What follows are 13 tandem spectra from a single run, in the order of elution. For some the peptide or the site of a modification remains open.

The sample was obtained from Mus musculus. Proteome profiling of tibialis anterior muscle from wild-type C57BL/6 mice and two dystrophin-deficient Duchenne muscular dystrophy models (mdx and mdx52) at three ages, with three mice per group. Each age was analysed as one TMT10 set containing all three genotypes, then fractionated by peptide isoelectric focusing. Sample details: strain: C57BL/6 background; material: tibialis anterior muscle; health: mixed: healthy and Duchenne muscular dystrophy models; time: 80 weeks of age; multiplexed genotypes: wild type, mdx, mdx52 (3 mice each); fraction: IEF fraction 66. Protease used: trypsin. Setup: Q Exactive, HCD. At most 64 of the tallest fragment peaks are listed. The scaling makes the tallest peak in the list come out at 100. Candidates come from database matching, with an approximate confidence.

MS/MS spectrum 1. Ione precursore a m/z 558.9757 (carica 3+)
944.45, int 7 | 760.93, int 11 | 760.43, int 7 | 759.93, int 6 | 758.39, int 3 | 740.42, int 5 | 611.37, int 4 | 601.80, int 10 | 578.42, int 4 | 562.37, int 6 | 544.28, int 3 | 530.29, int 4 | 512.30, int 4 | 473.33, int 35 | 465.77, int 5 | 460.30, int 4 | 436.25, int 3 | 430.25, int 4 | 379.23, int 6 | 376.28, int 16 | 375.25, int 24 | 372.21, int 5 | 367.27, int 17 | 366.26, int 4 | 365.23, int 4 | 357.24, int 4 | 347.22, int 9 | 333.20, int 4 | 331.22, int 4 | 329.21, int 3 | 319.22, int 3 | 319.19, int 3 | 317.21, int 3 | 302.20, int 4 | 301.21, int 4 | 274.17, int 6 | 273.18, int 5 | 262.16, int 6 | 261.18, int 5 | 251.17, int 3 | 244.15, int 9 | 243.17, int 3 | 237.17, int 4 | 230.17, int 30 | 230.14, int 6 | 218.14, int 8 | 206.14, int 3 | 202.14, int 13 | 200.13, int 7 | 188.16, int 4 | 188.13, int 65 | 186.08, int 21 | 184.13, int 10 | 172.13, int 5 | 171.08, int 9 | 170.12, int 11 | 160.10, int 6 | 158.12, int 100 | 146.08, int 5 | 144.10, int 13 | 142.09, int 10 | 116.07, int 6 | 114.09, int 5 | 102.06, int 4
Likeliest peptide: (tmt)-RE(me)VENSEDPK(tmt) - 0.35
Fragment assignments: 102.06 (Imm-E) | 230.17 (cleaved tag) | 237.17 (y2^2) | 376.28 (y1) | 379.23 (b4^2) | 436.25 (b5^2) | 473.33 (y2) | 512.30 (b2-NH3) | 544.28 (b7^2) | 601.80 (b8^2) | 611.37 (b3-NH3) | 740.42 (b4-NH3)

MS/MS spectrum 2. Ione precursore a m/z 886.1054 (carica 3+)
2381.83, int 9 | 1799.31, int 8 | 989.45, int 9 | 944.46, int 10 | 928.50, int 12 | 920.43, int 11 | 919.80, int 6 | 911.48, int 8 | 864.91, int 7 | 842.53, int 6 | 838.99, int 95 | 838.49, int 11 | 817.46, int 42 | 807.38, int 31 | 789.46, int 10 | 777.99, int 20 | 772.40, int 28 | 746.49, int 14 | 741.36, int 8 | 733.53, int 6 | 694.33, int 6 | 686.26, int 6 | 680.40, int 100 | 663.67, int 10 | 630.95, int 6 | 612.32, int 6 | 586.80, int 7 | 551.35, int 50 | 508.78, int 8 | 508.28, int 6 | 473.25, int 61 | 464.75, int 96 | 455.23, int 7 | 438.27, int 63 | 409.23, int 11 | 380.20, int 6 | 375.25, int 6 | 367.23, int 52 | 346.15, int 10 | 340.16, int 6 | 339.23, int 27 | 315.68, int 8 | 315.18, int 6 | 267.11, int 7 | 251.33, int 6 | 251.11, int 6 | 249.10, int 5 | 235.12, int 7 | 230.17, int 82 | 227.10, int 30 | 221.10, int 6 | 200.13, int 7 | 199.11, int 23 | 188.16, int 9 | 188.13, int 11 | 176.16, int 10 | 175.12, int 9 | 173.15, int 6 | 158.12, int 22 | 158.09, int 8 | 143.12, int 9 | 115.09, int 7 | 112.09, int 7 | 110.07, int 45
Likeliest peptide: (tmt)-HALEHPEPESEQN(deam)GLERPGSGR - 0.99
Precursor mass error: +3.9 ppm | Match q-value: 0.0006 | Protein: Ankyrin repeat domain-containing protein 2 (Ankrd2, Q9WV06) | Location: 298-319 | Protein's organism: Mus musculus
Fragment assignments: 110.07 (Imm-H) | 112.09 (Imm-R-NH3) | 158.09 (y1-NH3) | 175.12 (y1) | 199.11 (int(PE-CO)) | 227.10 (int(PE)) | 230.17 (cleaved tag) | 235.12 (int(HP)) | 249.10 (int(EH-H2O)) | 267.11 (int(EH)) | 315.18 (y6^2) | 339.23 (a1) | 367.23 (b1) | 380.20 (int(LEH)) | 409.23 (b5^2) | 438.27 (b2) | 455.23 (y5-H2O) | 464.75 (y9^2) | 473.25 (y5) | 551.35 (b3) | 612.32 (y6-NH3) | 680.40 (b4) | 686.26 (int(PESEQN(deam))) | 694.33 (y13^2) | 741.36 (y7-NH3) | 789.46 (a5) | 817.46 (b5) | 864.91 (b13^2) | 911.48 (y9-NH3) | 920.43 (y17^2) | 928.50 (y9)

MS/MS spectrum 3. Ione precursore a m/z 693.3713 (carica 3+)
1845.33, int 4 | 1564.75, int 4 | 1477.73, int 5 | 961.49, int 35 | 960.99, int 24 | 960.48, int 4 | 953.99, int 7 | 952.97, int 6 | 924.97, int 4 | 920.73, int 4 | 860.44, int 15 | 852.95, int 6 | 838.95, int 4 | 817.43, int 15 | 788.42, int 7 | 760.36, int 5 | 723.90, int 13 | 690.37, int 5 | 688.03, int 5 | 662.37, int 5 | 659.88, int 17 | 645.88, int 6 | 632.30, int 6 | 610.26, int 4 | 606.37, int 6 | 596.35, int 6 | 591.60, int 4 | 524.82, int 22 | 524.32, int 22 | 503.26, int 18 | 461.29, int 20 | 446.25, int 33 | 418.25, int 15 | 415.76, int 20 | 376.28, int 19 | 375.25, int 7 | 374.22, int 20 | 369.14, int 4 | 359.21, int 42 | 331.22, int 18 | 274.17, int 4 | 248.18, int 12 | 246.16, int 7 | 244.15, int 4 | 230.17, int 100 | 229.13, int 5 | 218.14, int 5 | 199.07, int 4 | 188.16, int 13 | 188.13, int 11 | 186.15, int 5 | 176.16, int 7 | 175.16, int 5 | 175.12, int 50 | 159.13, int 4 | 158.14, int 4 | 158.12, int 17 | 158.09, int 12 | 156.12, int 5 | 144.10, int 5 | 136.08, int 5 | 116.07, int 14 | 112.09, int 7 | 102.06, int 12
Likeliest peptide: (tmt)-ESPFK(tmt)E(me)QQEEQAR - 0.90
Precursor mass error: +3.6 ppm | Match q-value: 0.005 | Protein: Laminin subunit beta-1 (Lamb1, P02469) | Location: 1364-1376 | Protein's organism: Mus musculus
Fragment assignments: 102.06 (Imm-E) | 112.09 (Imm-R-NH3) | 158.09 (y1-NH3) | 175.12 (y1) | 229.13 (y2-NH3) | 230.17 (cleaved tag) | 246.16 (y2) | 331.22 (a1) | 359.21 (b1) | 374.22 (y3) | 418.25 (a2) | 446.25 (b2) | 503.26 (y4) | 524.32 (b5^2) | 524.82 (b5^2 13C) | 632.30 (y5) | 659.88 (b7^2) | 662.37 (a4) | 690.37 (b4) | 723.90 (b8^2) | 760.36 (y6) | 788.42 (b9^2) | 852.95 (b10^2) | 860.44 (y12^2)

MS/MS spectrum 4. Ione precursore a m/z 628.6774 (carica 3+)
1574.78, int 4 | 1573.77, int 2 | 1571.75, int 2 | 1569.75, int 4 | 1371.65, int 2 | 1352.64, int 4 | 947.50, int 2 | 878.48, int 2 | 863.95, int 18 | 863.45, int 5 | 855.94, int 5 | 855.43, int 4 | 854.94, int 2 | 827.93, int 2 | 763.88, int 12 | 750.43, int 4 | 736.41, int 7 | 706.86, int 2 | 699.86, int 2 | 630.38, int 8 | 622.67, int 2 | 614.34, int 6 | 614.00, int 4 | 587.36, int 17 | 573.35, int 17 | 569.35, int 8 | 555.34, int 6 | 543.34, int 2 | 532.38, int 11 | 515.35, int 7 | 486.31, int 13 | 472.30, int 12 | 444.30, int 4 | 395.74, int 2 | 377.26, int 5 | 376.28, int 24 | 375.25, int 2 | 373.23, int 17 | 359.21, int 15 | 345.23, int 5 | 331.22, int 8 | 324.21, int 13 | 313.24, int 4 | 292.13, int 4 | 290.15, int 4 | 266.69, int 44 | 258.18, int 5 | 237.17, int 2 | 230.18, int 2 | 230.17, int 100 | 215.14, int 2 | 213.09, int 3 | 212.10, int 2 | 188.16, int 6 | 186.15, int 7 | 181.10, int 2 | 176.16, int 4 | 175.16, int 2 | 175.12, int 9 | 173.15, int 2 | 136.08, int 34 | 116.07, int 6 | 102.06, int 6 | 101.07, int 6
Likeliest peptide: (tmt)-E(me)LTYQSEE(me)DRK(tmt) - 0.75; (tmt)-E(me)LTYQSE(me)EDRK(tmt) - 0.05
Same sequence; the site is what is uncertain.
Fragment assignments (best match): 101.07 (Imm-Q) | 102.06 (Imm-E) | 136.08 (Imm-Y) | 215.14 (int(LT)) | 230.17 (cleaved tag) | 258.18 (y2-NH3^2) | 266.69 (y2^2) | 292.13 (int(YQ)) | 324.21 (y3^2) | 345.23 (a1) | 373.23 (b1) | 376.28 (y1) | 395.74 (y4^2) | 486.31 (b2) | 515.35 (y2-NH3) | 532.38 (y2) | 569.35 (b3-H2O) | 587.36 (b3) | 622.67 (parent-H2O^3) | 630.38 (y3-NH3) | 699.86 (y9^2) | 750.43 (b4) | 878.48 (b5) | 947.50 (b6-H2O) | 1352.64 (b9)

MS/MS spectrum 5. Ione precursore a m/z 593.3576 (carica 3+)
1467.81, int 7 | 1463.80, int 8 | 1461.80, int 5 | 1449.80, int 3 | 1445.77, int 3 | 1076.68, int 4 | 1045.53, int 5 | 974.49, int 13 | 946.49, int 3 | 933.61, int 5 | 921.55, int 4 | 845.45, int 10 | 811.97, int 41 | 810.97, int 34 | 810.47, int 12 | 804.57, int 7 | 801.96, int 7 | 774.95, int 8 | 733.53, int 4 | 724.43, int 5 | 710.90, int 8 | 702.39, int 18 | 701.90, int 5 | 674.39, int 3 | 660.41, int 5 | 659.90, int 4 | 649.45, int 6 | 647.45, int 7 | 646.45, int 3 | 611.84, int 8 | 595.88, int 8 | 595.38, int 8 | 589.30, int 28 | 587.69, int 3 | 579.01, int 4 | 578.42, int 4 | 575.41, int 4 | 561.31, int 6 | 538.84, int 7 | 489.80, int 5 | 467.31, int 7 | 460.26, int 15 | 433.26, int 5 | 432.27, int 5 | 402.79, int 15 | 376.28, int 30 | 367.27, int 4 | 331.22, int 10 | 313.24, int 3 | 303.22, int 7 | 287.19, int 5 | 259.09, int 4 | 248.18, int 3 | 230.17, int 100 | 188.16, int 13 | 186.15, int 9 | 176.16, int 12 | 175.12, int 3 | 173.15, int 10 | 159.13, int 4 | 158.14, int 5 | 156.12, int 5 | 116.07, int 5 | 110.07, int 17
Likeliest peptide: not identified

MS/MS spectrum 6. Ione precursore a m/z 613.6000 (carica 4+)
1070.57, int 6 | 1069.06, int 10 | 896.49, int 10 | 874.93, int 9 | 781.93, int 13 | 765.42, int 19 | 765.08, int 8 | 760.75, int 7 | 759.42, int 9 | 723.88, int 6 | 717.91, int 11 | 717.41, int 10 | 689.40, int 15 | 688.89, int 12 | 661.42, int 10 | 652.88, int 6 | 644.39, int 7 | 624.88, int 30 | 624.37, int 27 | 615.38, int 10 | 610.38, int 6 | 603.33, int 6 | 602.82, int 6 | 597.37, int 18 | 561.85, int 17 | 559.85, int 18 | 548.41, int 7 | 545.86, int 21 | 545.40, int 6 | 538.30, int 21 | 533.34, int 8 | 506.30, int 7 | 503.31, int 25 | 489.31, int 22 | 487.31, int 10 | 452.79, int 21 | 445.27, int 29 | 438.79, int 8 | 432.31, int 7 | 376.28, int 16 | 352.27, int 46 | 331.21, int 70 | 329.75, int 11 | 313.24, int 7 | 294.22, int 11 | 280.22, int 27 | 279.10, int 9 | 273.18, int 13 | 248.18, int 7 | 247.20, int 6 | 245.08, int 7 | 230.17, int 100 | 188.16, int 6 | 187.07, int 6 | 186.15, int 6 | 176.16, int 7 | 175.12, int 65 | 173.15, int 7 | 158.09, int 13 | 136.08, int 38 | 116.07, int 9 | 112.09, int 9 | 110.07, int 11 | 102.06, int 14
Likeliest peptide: no reliable match

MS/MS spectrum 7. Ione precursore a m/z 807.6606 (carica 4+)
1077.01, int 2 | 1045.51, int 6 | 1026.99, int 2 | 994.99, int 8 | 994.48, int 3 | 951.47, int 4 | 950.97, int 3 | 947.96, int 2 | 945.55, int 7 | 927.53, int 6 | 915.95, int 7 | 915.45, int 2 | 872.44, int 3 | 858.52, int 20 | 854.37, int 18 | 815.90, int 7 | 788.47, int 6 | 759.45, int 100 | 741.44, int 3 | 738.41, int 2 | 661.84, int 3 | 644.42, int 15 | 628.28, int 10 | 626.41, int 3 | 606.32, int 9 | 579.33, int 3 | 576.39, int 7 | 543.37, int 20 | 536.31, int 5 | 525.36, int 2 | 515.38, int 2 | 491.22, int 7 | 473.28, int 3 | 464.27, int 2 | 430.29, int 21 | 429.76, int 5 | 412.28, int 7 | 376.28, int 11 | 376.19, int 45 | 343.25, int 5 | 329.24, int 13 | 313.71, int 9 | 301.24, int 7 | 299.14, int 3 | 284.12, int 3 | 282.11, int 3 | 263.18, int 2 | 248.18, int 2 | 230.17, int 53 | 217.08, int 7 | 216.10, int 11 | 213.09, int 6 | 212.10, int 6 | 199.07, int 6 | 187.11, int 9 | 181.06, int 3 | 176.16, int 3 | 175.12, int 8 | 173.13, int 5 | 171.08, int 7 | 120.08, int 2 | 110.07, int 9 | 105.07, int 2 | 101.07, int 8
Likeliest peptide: (tmt)-VTLTDVSQTSASLM(ox)WEK(tmt)PEHDGGSR with a sodium ion in place of a proton (+21.982 Da) (unlocalised) - 0.75; (tmt)-VTLTDVSQTSASLMW(ox)EK(tmt)PEHDGGSR and a sodium ion in place of a proton (+21.982 Da), position not fixed by the fragments - 0.15
Same sequence; the site is what is uncertain.
Protein: Titin (Ttn, A2ASS6) | Location: 26008-26032 | Protein's organism: Mus musculus
Fragment assignments (best match): 101.07 (Imm-Q) | 110.07 (Imm-H) | 175.12 (y1) | 187.11 (int(VS)) | 199.07 (int(TD-H2O)) | 216.10 (int(SQ)) | 217.08 (int(TD)) | 230.17 (cleaved tag) | 301.24 (a1) | 329.24 (b1) | 376.19 (y4) | 412.28 (b2-H2O) | 430.29 (b2) | 491.22 (y5) | 515.38 (a3) | 525.36 (b3-H2O) | 543.37 (b3) | 606.32 (y9^2) | 626.41 (b4-H2O) | 628.28 (y6) | 644.42 (b4) | 741.44 (b5-H2O) | 759.45 (b5) | 854.37 (y8) | 858.52 (b6) | 927.53 (b7-H2O) | 945.55 (b7)

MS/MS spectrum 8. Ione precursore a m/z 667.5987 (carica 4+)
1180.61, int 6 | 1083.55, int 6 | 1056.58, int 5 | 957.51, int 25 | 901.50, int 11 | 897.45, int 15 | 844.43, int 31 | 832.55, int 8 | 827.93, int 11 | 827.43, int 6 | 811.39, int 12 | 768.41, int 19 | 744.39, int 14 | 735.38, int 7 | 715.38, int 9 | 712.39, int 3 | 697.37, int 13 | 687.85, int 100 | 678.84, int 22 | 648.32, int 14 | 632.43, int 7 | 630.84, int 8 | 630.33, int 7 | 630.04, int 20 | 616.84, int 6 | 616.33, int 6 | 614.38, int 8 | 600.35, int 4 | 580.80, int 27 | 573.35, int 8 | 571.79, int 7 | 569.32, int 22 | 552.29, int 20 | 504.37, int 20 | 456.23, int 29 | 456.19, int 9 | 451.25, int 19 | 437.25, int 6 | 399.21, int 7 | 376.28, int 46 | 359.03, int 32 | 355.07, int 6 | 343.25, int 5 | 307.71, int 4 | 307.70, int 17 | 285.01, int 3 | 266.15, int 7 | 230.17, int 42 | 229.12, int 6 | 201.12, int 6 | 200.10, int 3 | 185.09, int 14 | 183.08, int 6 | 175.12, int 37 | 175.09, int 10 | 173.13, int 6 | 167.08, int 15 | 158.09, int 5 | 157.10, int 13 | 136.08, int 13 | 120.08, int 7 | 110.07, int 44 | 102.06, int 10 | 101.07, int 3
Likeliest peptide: (tmt)-RIDSAEW(ox)GVDLPSVEAQLGSHR - 0.75
Fragment assignments: 101.07 (Imm-Q) | 102.06 (Imm-E) | 110.07 (Imm-H) | 157.10 (int(GV)) | 158.09 (y1-NH3) | 167.08 (int(PS-H2O)) | 175.12 (y1) | 185.09 (int(PS)) | 200.10 (int(AQ)) | 201.12 (int(ID-CO)) | 229.12 (int(ID)) | 230.17 (cleaved tag) | 307.70 (b3^2) | 399.21 (y3) | 451.25 (b6^2) | 456.23 (y4) | 552.29 (b7^2) | 569.32 (y5) | 571.79 (b8-H2O^2) | 580.80 (b8^2) | 614.38 (b3) | 630.33 (b9^2) | 630.84 (b9^2 13C) | 678.84 (b10-H2O^2) | 687.85 (b10^2) | 697.37 (y6) | 735.38 (b11-H2O^2) | 744.39 (b11^2) | 768.41 (y7) | 827.43 (b13-H2O^2) | 827.93 (b13-H2O^2 13C) | 897.45 (y8) | 901.50 (b6) | 1083.55 (y10) | 1180.61 (y11)

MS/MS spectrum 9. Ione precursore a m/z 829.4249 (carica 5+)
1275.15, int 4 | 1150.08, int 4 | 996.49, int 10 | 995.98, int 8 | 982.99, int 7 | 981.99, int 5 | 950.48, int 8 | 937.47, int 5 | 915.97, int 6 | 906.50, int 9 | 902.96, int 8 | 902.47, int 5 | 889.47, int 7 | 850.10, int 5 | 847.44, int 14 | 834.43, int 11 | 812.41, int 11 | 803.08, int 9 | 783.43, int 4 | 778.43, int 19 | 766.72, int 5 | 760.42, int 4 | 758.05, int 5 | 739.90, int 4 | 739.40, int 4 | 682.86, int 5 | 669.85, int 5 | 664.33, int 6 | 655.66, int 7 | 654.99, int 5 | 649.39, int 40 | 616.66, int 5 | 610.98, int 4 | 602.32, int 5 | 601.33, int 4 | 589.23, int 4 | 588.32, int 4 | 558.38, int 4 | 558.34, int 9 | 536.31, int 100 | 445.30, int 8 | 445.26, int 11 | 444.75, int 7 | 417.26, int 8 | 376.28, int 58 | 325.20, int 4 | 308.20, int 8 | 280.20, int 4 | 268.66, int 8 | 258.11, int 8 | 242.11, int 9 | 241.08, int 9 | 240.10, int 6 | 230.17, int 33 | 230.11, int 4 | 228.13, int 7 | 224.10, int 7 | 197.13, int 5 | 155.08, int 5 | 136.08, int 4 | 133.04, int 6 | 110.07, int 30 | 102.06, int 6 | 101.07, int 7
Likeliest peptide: none found

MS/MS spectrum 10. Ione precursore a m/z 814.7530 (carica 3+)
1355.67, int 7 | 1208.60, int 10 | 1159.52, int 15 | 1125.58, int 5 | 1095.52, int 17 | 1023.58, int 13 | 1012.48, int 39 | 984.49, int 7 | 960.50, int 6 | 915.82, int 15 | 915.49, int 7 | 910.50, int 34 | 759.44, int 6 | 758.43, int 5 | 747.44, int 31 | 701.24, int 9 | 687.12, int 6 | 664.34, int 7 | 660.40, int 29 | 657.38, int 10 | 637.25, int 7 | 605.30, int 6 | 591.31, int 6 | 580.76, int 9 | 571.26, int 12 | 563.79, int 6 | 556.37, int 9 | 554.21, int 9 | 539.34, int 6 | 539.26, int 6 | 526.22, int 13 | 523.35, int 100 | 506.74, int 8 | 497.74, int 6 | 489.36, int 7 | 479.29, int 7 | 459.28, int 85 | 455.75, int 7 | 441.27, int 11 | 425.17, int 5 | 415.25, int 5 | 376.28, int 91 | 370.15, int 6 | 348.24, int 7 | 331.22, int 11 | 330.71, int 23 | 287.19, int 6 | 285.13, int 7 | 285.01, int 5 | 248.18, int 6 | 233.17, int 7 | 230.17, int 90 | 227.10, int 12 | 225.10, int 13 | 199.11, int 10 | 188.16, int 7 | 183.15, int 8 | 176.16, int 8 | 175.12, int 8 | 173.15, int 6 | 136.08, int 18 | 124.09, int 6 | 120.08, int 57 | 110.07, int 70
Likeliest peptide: (tmt)-TQPTD(-h2o)EEM(ox)LFIYSHFK(tmt) - 0.65; (tmt)-TQPTDEE(-h2o)M(ox)LFIYSHFK(tmt) - 0.10; (tmt)-TQPTDE(-h2o)EM(ox)LFIYSHFK(tmt) - 0.10
Same sequence; the site is what is uncertain.
Protein: Acyl-CoA-binding protein (Dbi, P31786) | Location: 18-33 | Protein's organism: Mus musculus
Fragment assignments (best match): 110.07 (Imm-H) | 120.08 (Imm-F) | 136.08 (Imm-Y) | 199.11 (int(PT)) | 225.10 (int(SH)) | 230.17 (cleaved tag) | 285.13 (int(HF)) | 330.71 (y3^2) | 331.22 (b1) | 376.28 (y1) | 425.17 (int(PTD(-h2o)E)) | 441.27 (b2-H2O) | 455.75 (y5^2) | 459.28 (b2) | 523.35 (y2) | 554.21 (int(PTD(-h2o)EE)) | 657.38 (b4) | 660.40 (y3) | 701.24 (int(PTD(-h2o)EEM(ox))) | 747.44 (y4) | 910.50 (y5) | 984.49 (a7) | 1012.48 (b7) | 1023.58 (y6) | 1095.52 (b8-CH4SO) | 1159.52 (b8) | 1208.60 (b9-CH4SO) | 1355.67 (b10-CH4SO)

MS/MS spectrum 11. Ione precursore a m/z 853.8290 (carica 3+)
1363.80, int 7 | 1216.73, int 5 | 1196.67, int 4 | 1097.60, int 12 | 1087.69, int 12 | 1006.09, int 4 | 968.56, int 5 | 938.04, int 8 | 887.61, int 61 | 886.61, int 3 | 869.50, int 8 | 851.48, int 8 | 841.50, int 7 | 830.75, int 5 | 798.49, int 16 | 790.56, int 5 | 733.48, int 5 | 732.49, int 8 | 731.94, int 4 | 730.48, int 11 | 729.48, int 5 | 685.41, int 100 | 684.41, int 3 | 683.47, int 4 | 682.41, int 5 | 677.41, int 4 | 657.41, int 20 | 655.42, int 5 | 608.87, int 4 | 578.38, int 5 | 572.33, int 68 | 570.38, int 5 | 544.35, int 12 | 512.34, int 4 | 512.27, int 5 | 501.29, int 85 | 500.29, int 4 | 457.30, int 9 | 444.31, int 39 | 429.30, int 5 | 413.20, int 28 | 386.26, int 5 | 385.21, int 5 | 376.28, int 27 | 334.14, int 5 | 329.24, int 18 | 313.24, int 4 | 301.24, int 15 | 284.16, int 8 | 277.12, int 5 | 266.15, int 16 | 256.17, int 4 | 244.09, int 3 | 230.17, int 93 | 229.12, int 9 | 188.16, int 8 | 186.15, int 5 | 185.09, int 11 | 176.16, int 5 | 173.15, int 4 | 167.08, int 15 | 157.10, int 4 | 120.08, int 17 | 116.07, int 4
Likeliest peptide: (tmt)-VGDAIPSVEVFEGE(me)PGK(tmt)K(tmt) - 0.90
Precursor mass error: +3.4 ppm | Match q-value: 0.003 | Protein: Peroxiredoxin-5, mitochondrial (Prdx5, P99029) | Location: 54-71 | Protein's organism: Mus musculus
Fragment assignments: 120.08 (Imm-F) | 157.10 (int(PS-CO)) | 167.08 (int(PS-H2O)) | 185.09 (int(PS)) | 229.12 (int(VE)) | 230.17 (cleaved tag) | 244.09 (int(GDA)) | 266.15 (int(PSV-H2O)) | 277.12 (int(FE)) | 284.16 (int(PSV)) | 301.24 (a1) | 329.24 (b1) | 334.14 (int(FEG)) | 376.28 (y1) | 386.26 (b2) | 413.20 (int(PSVE)) | 444.31 (y4^2) | 501.29 (b3) | 512.27 (int(PSVEV)) | 512.34 (int(PGK(tmt))) | 544.35 (y6^2) | 572.33 (b4) | 608.87 (y7^2) | 657.41 (a5) | 682.41 (y8^2) | 685.41 (b5) | 731.94 (y9^2) | 790.56 (y3) | 841.50 (a7) | 851.48 (b7-H2O) | 869.50 (b7) | 887.61 (y4) | 938.04 (y13^2) | 968.56 (b8) | 1087.69 (y6) | 1097.60 (b9) | 1196.67 (b10) | 1216.73 (y7) | 1363.80 (y8)

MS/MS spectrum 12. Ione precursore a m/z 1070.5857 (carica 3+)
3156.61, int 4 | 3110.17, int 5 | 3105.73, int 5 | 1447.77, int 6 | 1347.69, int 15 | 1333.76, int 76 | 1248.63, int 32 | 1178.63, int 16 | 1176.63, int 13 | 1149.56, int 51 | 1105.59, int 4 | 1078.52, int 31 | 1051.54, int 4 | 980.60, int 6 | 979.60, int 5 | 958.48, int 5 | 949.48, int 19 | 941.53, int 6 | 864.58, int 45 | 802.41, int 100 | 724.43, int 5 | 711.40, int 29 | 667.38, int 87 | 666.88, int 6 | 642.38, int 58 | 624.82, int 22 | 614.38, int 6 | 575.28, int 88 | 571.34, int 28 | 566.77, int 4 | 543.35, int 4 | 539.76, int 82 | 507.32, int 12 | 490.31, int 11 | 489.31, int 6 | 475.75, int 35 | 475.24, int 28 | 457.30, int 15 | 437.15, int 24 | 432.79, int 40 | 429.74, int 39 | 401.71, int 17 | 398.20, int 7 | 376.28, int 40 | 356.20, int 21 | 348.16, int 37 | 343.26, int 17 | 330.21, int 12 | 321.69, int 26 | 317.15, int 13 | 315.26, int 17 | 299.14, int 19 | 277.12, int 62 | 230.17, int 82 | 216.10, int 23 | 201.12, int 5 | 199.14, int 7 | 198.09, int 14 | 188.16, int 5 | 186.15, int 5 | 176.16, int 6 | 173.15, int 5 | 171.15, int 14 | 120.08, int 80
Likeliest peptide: (tmt)-INNAC(cam)FEAVVVTNTIPQEDK(tmt)MK(tmt) at M+1 - 0.98
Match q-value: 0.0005
Fragment assignments: 120.08 (Imm-F) | 171.15 (int(VV-CO)) | 198.09 (int(TN-H2O)) | 199.14 (int(VV)) | 201.12 (int(VT)) | 216.10 (int(TN)) | 230.17 (cleaved tag) | 277.12 (int(FE)) | 299.14 (int(TNT-H2O)) | 315.26 (a1) | 317.15 (int(TNT)) | 343.26 (b1) | 348.16 (int(FEA)) | 376.28 (y1) | 432.79 (y3^2) | 437.15 (int(C(cam)FE)) | 457.30 (b2) | 489.31 (y2-H2O) | 490.31 (y4^2) | 507.32 (y2) | 543.35 (a3) | 571.34 (b3) | 614.38 (a4) | 642.38 (b4) | 667.38 (y7^2) | 802.41 (b5) | 864.58 (y3) | 949.48 (b6) | 958.48 (int(PQEDK(tmt)M)) | 979.60 (y4) | 980.60 (y4 13C) | 1078.52 (b7) | 1149.56 (b8) | 1248.63 (b9) | 1333.76 (y7) | 1347.69 (b10)

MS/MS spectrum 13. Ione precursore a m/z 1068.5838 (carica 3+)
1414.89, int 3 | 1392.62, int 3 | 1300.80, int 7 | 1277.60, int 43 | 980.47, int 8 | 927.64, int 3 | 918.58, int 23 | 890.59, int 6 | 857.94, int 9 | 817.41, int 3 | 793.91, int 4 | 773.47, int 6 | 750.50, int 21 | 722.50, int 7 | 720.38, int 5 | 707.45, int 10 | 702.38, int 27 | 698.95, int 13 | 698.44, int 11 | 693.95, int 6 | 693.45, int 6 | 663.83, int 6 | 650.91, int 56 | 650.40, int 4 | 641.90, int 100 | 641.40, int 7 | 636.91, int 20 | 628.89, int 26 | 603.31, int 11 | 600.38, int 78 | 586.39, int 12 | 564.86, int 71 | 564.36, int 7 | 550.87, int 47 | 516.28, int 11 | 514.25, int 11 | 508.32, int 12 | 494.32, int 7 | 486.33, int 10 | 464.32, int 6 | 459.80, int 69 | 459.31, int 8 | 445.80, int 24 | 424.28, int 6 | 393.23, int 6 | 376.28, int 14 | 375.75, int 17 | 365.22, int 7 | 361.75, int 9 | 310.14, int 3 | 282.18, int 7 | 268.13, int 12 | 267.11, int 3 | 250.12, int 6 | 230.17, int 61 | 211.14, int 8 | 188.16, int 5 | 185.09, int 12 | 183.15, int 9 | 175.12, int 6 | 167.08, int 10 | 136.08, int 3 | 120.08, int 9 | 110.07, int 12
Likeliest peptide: (tmt)-YK(tmt)PAPLATLPSTLDPAEYDVSPE(me)TR - 0.85
Precursor mass error: +4.0 ppm | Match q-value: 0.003 | Protein: NADH dehydrogenase [ubiquinone] 1 beta subcomplex subunit 4 (Ndufb4, Q9CQC7) | Location: 6-30 | Protein's organism: Mus musculus
Fragment assignments: 136.08 (Imm-Y) | 167.08 (int(PS-H2O)) | 175.12 (y1) | 183.15 (int(PL-CO)) | 185.09 (int(PS)) | 211.14 (int(PL)) | 230.17 (cleaved tag) | 282.18 (int(APL)) | 375.75 (b2^2) | 393.23 (b1) | 424.28 (b3^2) | 459.80 (b4^2) | 508.32 (b5^2) | 514.25 (int(PSTLD)) | 516.28 (y4) | 564.86 (b6^2) | 600.38 (b7^2) | 603.31 (y5) | 641.90 (b8-H2O^2) | 650.91 (b8^2) | 698.44 (b9-H2O^2) | 698.95 (b9-H2O^2 13C) | 702.38 (y6) | 707.45 (b9^2) | 722.50 (a2) | 750.50 (b2) | 817.41 (y7) | 890.59 (a4) | 918.58 (b4) | 980.47 (y8) | 1277.60 (y11) | 1300.80 (b8) | 1392.62 (y12)